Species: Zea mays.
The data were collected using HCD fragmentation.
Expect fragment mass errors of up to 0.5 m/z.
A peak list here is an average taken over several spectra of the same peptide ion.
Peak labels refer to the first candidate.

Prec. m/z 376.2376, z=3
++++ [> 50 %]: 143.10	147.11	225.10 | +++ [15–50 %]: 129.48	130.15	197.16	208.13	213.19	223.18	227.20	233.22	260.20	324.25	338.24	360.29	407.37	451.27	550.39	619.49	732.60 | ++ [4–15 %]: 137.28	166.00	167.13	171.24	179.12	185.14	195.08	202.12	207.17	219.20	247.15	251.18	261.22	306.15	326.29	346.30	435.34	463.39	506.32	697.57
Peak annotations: [(147.11, "y1"), (260.20, "y2"), (407.37, "y3"), (506.32, "y4"), (619.49, "y5"), (732.60, "y6"), (435.34, "y7 2+"), (171.24, "b2"), (143.10, "a2")]
Candidate sequences:
1. AVSHILVFLK 0.99
Chemical formula: C55H91N13O12
Theoretical neutral mass: 1125.6910 Da
Order not fixed by the main ion series: A1-V2